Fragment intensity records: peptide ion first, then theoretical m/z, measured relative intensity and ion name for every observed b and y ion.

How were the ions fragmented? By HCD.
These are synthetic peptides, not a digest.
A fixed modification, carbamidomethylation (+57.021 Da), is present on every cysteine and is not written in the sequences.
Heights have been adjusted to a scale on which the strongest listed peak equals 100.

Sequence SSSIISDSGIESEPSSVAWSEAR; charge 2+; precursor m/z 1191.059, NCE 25
mz: 1089.53, i: 100, annotation: y10
mz: 1434.65, i: 39, annotation: y13
mz: 1305.61, i: 30, annotation: y12
mz: 719.35, i: 22, annotation: y6
mz: 462.23, i: 21, annotation: y4
mz: 1893.85, i: 21, annotation: y18
mz: 1218.57, i: 20, annotation: y11
mz: 947.47, i: 17, annotation: b10
mz: 375.19, i: 14, annotation: b4
mz: 1292.59, i: 14, annotation: b13
mz: 1604.76, i: 14, annotation: y15
mz: 648.31, i: 13, annotation: y5
mz: 488.27, i: 12, annotation: b5
mz: 1076.51, i: 11, annotation: b11
mz: 1691.79, i: 11, annotation: y16
mz: 1806.81, i: 8, annotation: y17
mz: 1163.54, i: 5, annotation: b12
mz: 175.12, i: 4, annotation: y1
mz: 246.16, i: 4, annotation: y2
mz: 777.36, i: 4, annotation: b8
mz: 818.42, i: 4, annotation: y7
mz: 834.38, i: 4, annotation: b9

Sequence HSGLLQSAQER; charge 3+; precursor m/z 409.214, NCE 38
mz: 395.20, i: 100, annotation: b4
mz: 590.29, i: 59, annotation: y5
mz: 225.10, i: 40, annotation: b2
mz: 282.12, i: 39, annotation: b3
mz: 175.12, i: 37, annotation: y1
mz: 432.22, i: 24, annotation: y3
mz: 508.29, i: 23, annotation: b5
mz: 503.26, i: 19, annotation: y4
mz: 304.16, i: 12, annotation: y2
mz: 718.35, i: 8, annotation: y6
mz: 636.35, i: 2, annotation: b6

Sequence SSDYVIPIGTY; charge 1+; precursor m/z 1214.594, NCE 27
mz: 550.29, i: 100, annotation: y5
mz: 552.23, i: 23, annotation: b5
mz: 665.31, i: 13, annotation: b6
mz: 663.37, i: 12, annotation: y6
mz: 453.16, i: 5, annotation: b4
mz: 762.37, i: 4, annotation: b7
mz: 875.45, i: 4, annotation: b8
mz: 1033.52, i: 3, annotation: b10
mz: 340.15, i: 2, annotation: y3
mz: 932.47, i: 2, annotation: b9
mz: 290.10, i: 1, annotation: b3

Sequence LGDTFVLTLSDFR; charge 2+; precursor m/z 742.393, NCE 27
mz: 851.46, i: 100, annotation: y7
mz: 738.38, i: 66, annotation: y6
mz: 950.53, i: 64, annotation: y8
mz: 1097.60, i: 27, annotation: y9
mz: 322.19, i: 26, annotation: y2
mz: 637.33, i: 25, annotation: y5
mz: 633.32, i: 24, annotation: b6
mz: 524.25, i: 23, annotation: y4
mz: 534.26, i: 18, annotation: b5
mz: 387.19, i: 14, annotation: b4
mz: 286.14, i: 12, annotation: b3
mz: 1198.65, i: 8, annotation: y10
mz: 746.41, i: 7, annotation: b7
mz: 437.21, i: 6, annotation: y3
mz: 1370.70, i: 5, annotation: y12
mz: 171.11, i: 4, annotation: b2
mz: 847.46, i: 3, annotation: b8
mz: 1313.67, i: 3, annotation: y11
mz: 175.12, i: 2, annotation: y1
mz: 960.54, i: 2, annotation: b9

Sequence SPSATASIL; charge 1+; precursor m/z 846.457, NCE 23
mz: 715.36, i: 100, annotation: b8
mz: 602.28, i: 66, annotation: b7
mz: 515.25, i: 61, annotation: b6
mz: 444.21, i: 29, annotation: b5
mz: 504.30, i: 9, annotation: y5
mz: 343.16, i: 7, annotation: b4
mz: 575.34, i: 4, annotation: y6
mz: 185.09, i: 2, annotation: b2
mz: 759.42, i: 2, annotation: y8

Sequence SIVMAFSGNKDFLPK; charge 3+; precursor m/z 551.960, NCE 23
mz: 727.38, i: 100, annotation: y13²⁺
mz: 677.84, i: 30, annotation: y12²⁺
mz: 201.12, i: 23, annotation: b2
mz: 612.32, i: 13, annotation: y11²⁺
mz: 300.19, i: 5, annotation: b3
mz: 244.17, i: 4, annotation: y2
mz: 576.81, i: 3, annotation: y10²⁺
mz: 504.32, i: 1, annotation: y4

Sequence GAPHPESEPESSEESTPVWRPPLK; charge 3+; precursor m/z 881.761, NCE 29
mz: 992.60, i: 100, annotation: y8
mz: 1141.05, i: 36, annotation: y20²⁺
mz: 496.81, i: 34, annotation: y8²⁺
mz: 363.18, i: 23, annotation: b4
mz: 805.35, i: 23, annotation: b8
mz: 454.30, i: 19, annotation: y4
mz: 796.48, i: 19, annotation: y6
mz: 1180.68, i: 17, annotation: y10
mz: 1031.44, i: 13, annotation: b10
mz: 1093.65, i: 13, annotation: y9
mz: 732.30, i: 11, annotation: b14²⁺
mz: 1118.47, i: 11, annotation: b11
mz: 547.33, i: 9, annotation: y9²⁺
mz: 610.40, i: 9, annotation: y5
mz: 895.55, i: 9, annotation: y7
mz: 919.97, i: 8, annotation: y16²⁺
mz: 147.11, i: 6, annotation: y1
mz: 1095.49, i: 6, annotation: b20²⁺
mz: 1205.51, i: 6, annotation: b12
mz: 1309.73, i: 6, annotation: y11
mz: 1334.55, i: 6, annotation: b13
mz: 226.12, i: 4, annotation: b3
mz: 516.23, i: 4, annotation: b10²⁺
mz: 559.74, i: 4, annotation: b11²⁺
mz: 589.27, i: 4, annotation: b6
mz: 667.78, i: 4, annotation: b13²⁺

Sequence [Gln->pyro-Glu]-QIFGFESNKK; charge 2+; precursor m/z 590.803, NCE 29
mz: 478.75, i: 100, annotation: y8²⁺
mz: 405.21, i: 42, annotation: y7²⁺
mz: 605.33, i: 39, annotation: y5
mz: 429.21, i: 37, annotation: b4
mz: 809.42, i: 35, annotation: y7
mz: 372.19, i: 29, annotation: b3
mz: 476.28, i: 26, annotation: y4
mz: 752.39, i: 15, annotation: y6
mz: 147.11, i: 12, annotation: y1
mz: 376.70, i: 10, annotation: y6²⁺
mz: 576.28, i: 8, annotation: b5
mz: 956.48, i: 7, annotation: y8
mz: 275.21, i: 6, annotation: y2
mz: 389.25, i: 5, annotation: y3
mz: 225.12, i: 3, annotation: b2
mz: 705.32, i: 2, annotation: b6
mz: 535.29, i: 1, annotation: y9²⁺

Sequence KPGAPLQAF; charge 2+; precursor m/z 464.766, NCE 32
mz: 166.09, i: 100, annotation: y1
mz: 564.35, i: 66, annotation: b6
mz: 692.41, i: 63, annotation: b7
mz: 237.12, i: 41, annotation: y2
mz: 763.45, i: 33, annotation: b8
mz: 354.21, i: 32, annotation: b4
mz: 451.27, i: 17, annotation: b5
mz: 226.14, i: 10, annotation: b5²⁺
mz: 346.71, i: 9, annotation: b7²⁺
mz: 282.68, i: 7, annotation: b6²⁺
mz: 575.32, i: 4, annotation: y5
mz: 382.23, i: 3, annotation: b8²⁺
mz: 226.15, i: 2, annotation: b2
mz: 283.18, i: 2, annotation: b3
mz: 365.18, i: 1, annotation: y3

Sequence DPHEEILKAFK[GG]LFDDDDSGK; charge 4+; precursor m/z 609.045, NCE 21
mz: 751.27, i: 100, annotation: y7
mz: 898.34, i: 57, annotation: y8
mz: 561.63, i: 54, annotation: b13³⁺
mz: 599.98, i: 41, annotation: b14³⁺
mz: 741.03, i: 38, annotation: y18³⁺
mz: 636.25, i: 37, annotation: y6
mz: 715.00, i: 36, annotation: b17³⁺
mz: 291.17, i: 26, annotation: y3
mz: 512.61, i: 22, annotation: b12³⁺
mz: 590.80, i: 22, annotation: b10²⁺
mz: 676.66, i: 14, annotation: b16³⁺
mz: 449.67, i: 13, annotation: y8²⁺
mz: 736.34, i: 13, annotation: y12²⁺
mz: 768.41, i: 13, annotation: b12²⁺
mz: 695.34, i: 12, annotation: y17³⁺
mz: 834.40, i: 11, annotation: b7
mz: 711.87, i: 9, annotation: b11²⁺
mz: 1011.43, i: 9, annotation: y9
mz: 213.09, i: 8, annotation: b2
mz: 521.22, i: 8, annotation: y5
mz: 700.82, i: 8, annotation: y11²⁺
mz: 638.32, i: 7, annotation: b15³⁺
mz: 406.19, i: 6, annotation: y4
mz: 417.70, i: 6, annotation: b7²⁺
mz: 474.92, i: 6, annotation: b11³⁺
mz: 481.75, i: 6, annotation: b8²⁺
mz: 721.32, i: 6, annotation: b6
mz: 147.11, i: 5, annotation: y1

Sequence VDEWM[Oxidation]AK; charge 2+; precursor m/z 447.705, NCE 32
mz: 795.33, i: 100, annotation: y6
mz: 215.10, i: 54, annotation: b2
mz: 680.31, i: 53, annotation: y5
mz: 551.26, i: 42, annotation: y4
mz: 365.19, i: 35, annotation: y3
mz: 218.15, i: 17, annotation: y2
mz: 147.11, i: 9, annotation: y1
mz: 344.15, i: 3, annotation: b3

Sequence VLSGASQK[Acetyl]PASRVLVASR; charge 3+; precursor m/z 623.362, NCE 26
mz: 828.46, i: 100, annotation: y16²⁺
mz: 720.92, i: 20, annotation: y13²⁺
mz: 784.95, i: 17, annotation: y15²⁺
mz: 213.16, i: 11, annotation: b2
mz: 528.32, i: 8, annotation: y10²⁺
mz: 677.40, i: 7, annotation: y12²⁺
mz: 756.44, i: 7, annotation: y14²⁺
mz: 613.37, i: 6, annotation: y11²⁺
mz: 885.01, i: 5, annotation: y17²⁺
mz: 300.19, i: 2, annotation: b3
mz: 428.25, i: 1, annotation: b5

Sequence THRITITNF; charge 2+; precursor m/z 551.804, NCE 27
mz: 469.26, i: 100, annotation: b8²⁺
mz: 722.43, i: 87, annotation: b6
mz: 823.48, i: 74, annotation: b7
mz: 280.13, i: 62, annotation: y2
mz: 937.52, i: 53, annotation: b8
mz: 412.24, i: 45, annotation: b7²⁺
mz: 166.09, i: 40, annotation: y1
mz: 609.35, i: 36, annotation: b5
mz: 381.18, i: 30, annotation: y3
mz: 864.49, i: 30, annotation: y7
mz: 361.72, i: 28, annotation: b6²⁺
mz: 239.11, i: 21, annotation: b2
mz: 508.30, i: 17, annotation: b4
mz: 395.21, i: 15, annotation: b3
mz: 501.28, i: 15, annotation: y8²⁺
mz: 305.18, i: 9, annotation: b5²⁺
mz: 494.26, i: 6, annotation: y4
mz: 595.31, i: 2, annotation: y5

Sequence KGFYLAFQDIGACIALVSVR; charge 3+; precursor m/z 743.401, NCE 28
mz: 644.41, i: 100, annotation: y6
mz: 1045.58, i: 64, annotation: y10
mz: 1070.53, i: 47, annotation: b9
mz: 573.37, i: 46, annotation: y5
mz: 757.49, i: 41, annotation: y7
mz: 917.52, i: 41, annotation: y8
mz: 460.29, i: 39, annotation: y4
mz: 361.22, i: 31, annotation: y3
mz: 680.38, i: 24, annotation: b6
mz: 609.34, i: 20, annotation: b5
mz: 827.45, i: 19, annotation: b7
mz: 535.77, i: 17, annotation: b9²⁺
mz: 620.82, i: 17, annotation: b11²⁺
mz: 1183.61, i: 16, annotation: b10
mz: 175.12, i: 14, annotation: y1
mz: 988.56, i: 13, annotation: y9
mz: 1311.67, i: 13, annotation: b12
mz: 656.34, i: 11, annotation: b12²⁺
mz: 736.36, i: 11, annotation: b13²⁺
mz: 274.19, i: 10, annotation: y2
mz: 459.27, i: 10, annotation: y8²⁺
mz: 955.50, i: 10, annotation: b8
mz: 1240.64, i: 10, annotation: b11
mz: 1471.70, i: 6, annotation: b13
mz: 496.26, i: 3, annotation: b4
mz: 579.84, i: 3, annotation: y11²⁺
mz: 592.31, i: 3, annotation: b10²⁺
mz: 884.96, i: 3, annotation: b16²⁺
mz: 1273.69, i: 3, annotation: y12
mz: 414.23, i: 1, annotation: b7²⁺
mz: 478.26, i: 1, annotation: b8²⁺